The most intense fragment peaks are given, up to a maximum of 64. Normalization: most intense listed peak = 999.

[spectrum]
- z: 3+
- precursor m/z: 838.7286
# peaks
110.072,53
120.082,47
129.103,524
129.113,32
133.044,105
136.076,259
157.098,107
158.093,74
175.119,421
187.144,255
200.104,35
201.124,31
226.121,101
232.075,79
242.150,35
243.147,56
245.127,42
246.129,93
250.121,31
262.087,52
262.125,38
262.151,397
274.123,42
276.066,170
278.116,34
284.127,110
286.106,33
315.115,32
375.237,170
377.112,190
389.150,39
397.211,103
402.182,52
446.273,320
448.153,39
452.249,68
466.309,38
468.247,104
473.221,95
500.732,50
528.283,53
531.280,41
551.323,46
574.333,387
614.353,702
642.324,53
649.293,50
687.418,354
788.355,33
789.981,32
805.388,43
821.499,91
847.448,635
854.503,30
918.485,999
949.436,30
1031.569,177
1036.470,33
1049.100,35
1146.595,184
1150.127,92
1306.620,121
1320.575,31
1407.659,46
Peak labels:
129.103  a2
129.113  imm(R)
133.044  imm(C(cam))
136.076  imm(Y)
157.098  b2
158.093  y1-NH3
175.119  y1
200.104  internal-QA
201.124  internal-IS
232.075  internal-AC[Carbamidomethyl]
242.150  internal-LQ
243.147  a3
245.127  y2-NH3
246.129  internal-C[Carbamidomethyl]L-CO
250.121  internal-NY-CO
262.087  internal-TC[Carbamidomethyl]
262.151  y2
274.123  internal-C[Carbamidomethyl]L
276.066  internal-C[Carbamidomethyl]D
278.116  internal-NY
375.237  y3
377.112  internal-TC[Carbamidomethyl]D
389.150  internal-C[Carbamidomethyl]DI
402.182  internal-C[Carbamidomethyl]LQ
446.273  y4
448.153  internal-ATC[Carbamidomethyl]D
473.221  internal-AC[Carbamidomethyl]LQ
528.283  b5
574.333  y5
642.324  b6
687.418  y6
788.355  b7-NH3
805.388  b7
847.448  y7
918.485  y8
949.436  b9
1031.569  y9
1036.470  b10
1146.595  y10
1306.620  y11
1407.659  y12
Putative peptide: GVNKENYGSSATC[Carbamidomethyl]DIAC[Carbamidomethyl]LQAISR, confident
Molecular formula: C102H168N32O38S2 | Theoretical neutral mass: 2513.1639 Da | Mass error: +0.0 ppm | Matched intensity: 75% | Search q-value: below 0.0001 | Protein's organism: Neurospora crassa

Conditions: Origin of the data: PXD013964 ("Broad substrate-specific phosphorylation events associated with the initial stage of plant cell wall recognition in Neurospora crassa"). The sample under study is from Neurospora crassa. Experimental condition: strain: FGSC 2489; genotype: wild type; medium: Vogel's salts, pre-grown on 2% sucrose; treatment: D-xylose; dose: 2 mM; time: 2 minute. The proteins had been digested by trypsin. Analysis was carried out on Q Exactive.